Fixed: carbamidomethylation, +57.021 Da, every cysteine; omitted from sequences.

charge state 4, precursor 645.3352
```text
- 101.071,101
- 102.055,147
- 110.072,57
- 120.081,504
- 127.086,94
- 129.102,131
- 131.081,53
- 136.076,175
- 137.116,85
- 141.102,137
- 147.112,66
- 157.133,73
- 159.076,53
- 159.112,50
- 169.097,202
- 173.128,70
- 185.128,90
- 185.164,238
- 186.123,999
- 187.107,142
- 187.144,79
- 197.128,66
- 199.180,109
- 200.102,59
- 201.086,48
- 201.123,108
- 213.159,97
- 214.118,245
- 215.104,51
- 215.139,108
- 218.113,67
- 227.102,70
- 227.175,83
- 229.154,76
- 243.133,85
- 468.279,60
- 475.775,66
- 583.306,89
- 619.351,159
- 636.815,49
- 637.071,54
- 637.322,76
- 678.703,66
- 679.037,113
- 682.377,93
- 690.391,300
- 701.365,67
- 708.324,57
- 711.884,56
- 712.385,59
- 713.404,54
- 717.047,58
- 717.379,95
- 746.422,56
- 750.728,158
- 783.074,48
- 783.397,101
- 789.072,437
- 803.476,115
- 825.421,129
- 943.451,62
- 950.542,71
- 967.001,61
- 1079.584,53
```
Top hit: NVDTN(deam)QDRLVTLEEFLASTQRK, 50%; alternatively NVDTNQ(deam)DRLVTLEEFLASTQRK, 25%; alternatively N(deam)VDTNQDRLVTLEEFLASTQRK, 15%; alternatively NVDTNQDRLVTLEEFLASTQRK via the M+1 peak, 5%
Protein: Nucleobindin-1 (NUCB1, Q02818)
Position in protein: 303-324
Protein's organism: Homo sapiens
Observed mass: 2577.312 Da
Assigned peaks under the best match: 186.123 [a2], 120.081 [imm F], 789.072 [y20 3+], 690.391 [y6], 214.118 [b2], 185.164 [internal-LV-CO], 619.351 [y5], 750.728 [y19 3+], 102.055 [imm E], 187.107 [internal-VD-CO], 129.102 [y1-H2O], 803.476 [y7], 679.037 [y17 3+ isotope], 201.123 [internal-VT], 215.139 [internal-TL], 101.071 [imm Q], 213.159 [internal-LV], 717.379 [y18 3+ isotope], 185.128 [internal-LA], 243.133 [internal-LE], 187.144 [internal-TL-CO], 157.133 [internal-LA-CO], 950.542 [y8], 173.128 [internal-VT-CO], 197.128 [internal-TL-H2O], 147.112 [y1], 678.703 [y17 3+], 475.775 [y8 2+], 712.385 [y12 2+ isotope], 717.047 [y18 3+], 711.884 [y12 2+], 131.081 [internal-AS-CO], 1079.584 [y9], 159.076 [internal-AS], 215.104 [internal-VD]

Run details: Species sampled: Homo sapiens. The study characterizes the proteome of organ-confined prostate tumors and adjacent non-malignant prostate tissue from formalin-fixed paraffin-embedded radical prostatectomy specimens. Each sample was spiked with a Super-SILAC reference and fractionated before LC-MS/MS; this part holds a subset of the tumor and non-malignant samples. Recorded for this sample: material: prostate tissue (FFPE radical prostatectomy); extract: whole cell protein extract, SAX fractionated; method: Super-SILAC spike-in reference, Q Exactive. Protease used: trypsin. Ion dissociation was performed by HCD.